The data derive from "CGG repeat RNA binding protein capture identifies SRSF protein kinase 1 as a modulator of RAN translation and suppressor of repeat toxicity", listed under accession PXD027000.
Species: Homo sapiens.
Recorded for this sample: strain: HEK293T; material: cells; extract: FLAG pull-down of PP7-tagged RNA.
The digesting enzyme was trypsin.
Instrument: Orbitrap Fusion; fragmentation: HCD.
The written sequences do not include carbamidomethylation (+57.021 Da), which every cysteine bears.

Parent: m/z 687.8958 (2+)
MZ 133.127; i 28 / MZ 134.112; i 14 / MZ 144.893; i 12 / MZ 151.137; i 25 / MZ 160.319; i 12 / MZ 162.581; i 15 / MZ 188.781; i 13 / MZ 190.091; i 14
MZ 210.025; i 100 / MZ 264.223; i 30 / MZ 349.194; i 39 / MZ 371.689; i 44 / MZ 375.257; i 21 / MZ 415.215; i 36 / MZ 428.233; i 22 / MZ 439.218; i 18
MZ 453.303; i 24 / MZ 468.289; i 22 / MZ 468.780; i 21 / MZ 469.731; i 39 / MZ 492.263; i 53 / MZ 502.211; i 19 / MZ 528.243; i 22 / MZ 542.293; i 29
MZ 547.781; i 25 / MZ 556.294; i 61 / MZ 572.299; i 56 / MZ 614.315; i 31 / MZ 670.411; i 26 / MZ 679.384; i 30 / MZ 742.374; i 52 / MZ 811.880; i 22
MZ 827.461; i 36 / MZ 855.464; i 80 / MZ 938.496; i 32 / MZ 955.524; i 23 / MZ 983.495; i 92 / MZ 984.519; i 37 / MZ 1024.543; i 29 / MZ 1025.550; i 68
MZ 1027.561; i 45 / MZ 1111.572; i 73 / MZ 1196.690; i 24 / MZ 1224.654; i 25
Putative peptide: R[+6.0201]HDAQQLQQLK[+4.0251]
Match confidence: 0.99
Modifications: a heavy SILAC label on R1 and a SILAC label on K11; Monoisotopic mass: 1373.7773 Da; Precursor mass error: -0.2 ppm; Matched intensity: 52%; Bonds covered: 7 of 10; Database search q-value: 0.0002; Protein match: Retinitis pigmentosa 9 protein (RP9, Q8TA86); Residues: 36-46; Neutral mass: 1373.777 Da; Order taken from the database: R1-D3, A4-Q5
Peak identities: 133.127 y1-18 | 134.112 y1-17 | 151.137 y1 | 264.223 y2 | 371.689 b6(2+) | 375.257 y3-17 | 415.215 b3 | 428.233 b7(2+) | 492.263 b8(2+) | 547.781 b9-17(2+) | 556.294 b9(2+) | 614.315 b5 | 679.384 parent-17(2+) | 742.374 b6 | 827.461 a7 | 855.464 b7 | 955.524 a8 | 983.495 b8 | 1111.572 b9 | 1224.654 b10